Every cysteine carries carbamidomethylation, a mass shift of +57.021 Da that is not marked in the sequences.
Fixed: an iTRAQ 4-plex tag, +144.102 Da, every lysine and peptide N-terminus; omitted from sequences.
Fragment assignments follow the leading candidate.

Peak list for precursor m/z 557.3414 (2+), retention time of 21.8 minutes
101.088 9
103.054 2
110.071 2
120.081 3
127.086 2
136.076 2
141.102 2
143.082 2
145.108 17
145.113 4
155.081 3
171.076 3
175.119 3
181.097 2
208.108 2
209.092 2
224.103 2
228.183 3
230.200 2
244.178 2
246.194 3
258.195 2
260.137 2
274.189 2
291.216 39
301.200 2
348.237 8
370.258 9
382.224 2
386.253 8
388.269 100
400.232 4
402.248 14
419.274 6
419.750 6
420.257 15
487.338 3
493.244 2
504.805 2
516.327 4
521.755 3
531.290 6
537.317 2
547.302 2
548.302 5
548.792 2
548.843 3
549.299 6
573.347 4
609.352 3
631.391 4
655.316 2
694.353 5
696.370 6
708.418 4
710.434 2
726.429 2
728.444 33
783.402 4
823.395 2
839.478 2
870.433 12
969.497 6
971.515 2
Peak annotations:
mz,ion
291.216,y1 +K
388.269,y2 +P
487.338,y3 +V
631.391,y5 +GS
728.444,y6 +P
258.195,b1 +L
386.253,b2 +Q
726.429,b6
274.189,y1-17
370.258,y2-18
710.434,y6-18
839.478,y7-17
419.750,y7-18^2+
609.352,b5-18
708.418,b6-18
230.200,a1
127.086,internal PG-28
155.081,internal PG
145.108,tag ion
Ranked matches:
* LQPGSVPK	90%
Mods: only the fixed ones
Chemical formula: C45[13C]6H88N12[15N]2O13
Error: -10.3 ppm
Explained intensity: 57%
Bond coverage: 6 of 7
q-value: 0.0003
Protein match: Calponin-2 (CNN2, Q99439)
Residues: 67-74
Organism: Homo sapiens

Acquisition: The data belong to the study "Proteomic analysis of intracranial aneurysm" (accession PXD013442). organism=Homo sapiens. Experimental condition: material: brain vessel tissue; groups in itraq mix: control and three intracranial aneurysm subgroups (pooled). Protein digestion was performed with trypsin. Spectra from LTQ Orbitrap, fragmentation method HCD.